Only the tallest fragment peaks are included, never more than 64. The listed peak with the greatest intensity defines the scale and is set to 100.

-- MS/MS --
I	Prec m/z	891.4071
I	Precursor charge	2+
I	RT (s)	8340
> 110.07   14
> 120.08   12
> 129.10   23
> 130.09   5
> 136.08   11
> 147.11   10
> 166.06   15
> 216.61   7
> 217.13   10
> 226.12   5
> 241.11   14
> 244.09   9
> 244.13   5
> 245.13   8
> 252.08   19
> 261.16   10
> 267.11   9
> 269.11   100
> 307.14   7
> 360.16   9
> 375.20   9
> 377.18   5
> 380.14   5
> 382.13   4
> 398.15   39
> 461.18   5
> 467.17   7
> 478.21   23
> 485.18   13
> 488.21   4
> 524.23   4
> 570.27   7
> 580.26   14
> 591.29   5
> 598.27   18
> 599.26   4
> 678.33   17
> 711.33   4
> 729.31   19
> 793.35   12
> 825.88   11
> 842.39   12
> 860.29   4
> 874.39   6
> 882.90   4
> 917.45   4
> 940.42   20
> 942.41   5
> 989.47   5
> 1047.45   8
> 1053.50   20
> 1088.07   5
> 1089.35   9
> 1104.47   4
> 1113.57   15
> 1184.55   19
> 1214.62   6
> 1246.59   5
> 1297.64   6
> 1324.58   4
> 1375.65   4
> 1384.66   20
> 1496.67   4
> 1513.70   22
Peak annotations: 269.11 = b2, 398.15 = b3, 478.21 = y4, 129.10 = y1-H2O, 1513.70 = y13, 940.42 = y8, 1053.50 = y9, 1384.66 = y12, 1184.55 = y10, 729.31 = b6, 598.27 = b5, 678.33 = y6, 110.07 = H immonium, 580.26 = b5-H2O, 241.11 = a2, 485.18 = b4, 842.39 = b7, 793.35 = y7, 120.08 = F immonium, 825.88 = y14(2+), 261.16 = y2, 147.11 = y1, 267.11 = internal HE, 375.20 = y3, 570.27 = a5, 1297.64 = y11, 591.29 = y5, 130.09 = y1-NH3, 380.14 = b3-H2O, 461.18 = y4-NH3, 1496.67 = y13-NH3, 882.90 = p-NH3(2+)
Candidate peptides:
#1 MHESLMLFDSICNNK | 99%
PTMs: none
Molecular formula: C75H120N20O24S3
Monoisotopic mass: 1780.7946 Da
Precursor mass error: +2.8 ppm
Explained intensity: 71%
Taxon: Homo sapiens
Neutral mass: 1780.800 Da

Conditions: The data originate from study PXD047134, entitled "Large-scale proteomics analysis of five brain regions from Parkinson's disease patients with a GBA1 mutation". The analysed material came from Homo sapiens. Recorded for this sample: material: brain tissue; clinical group: idiopathic Parkinson's disease. Proteins were subjected to digestion with trypsin. Peptides were fragmented with HCD and the spectra were recorded on Q Exactive HF.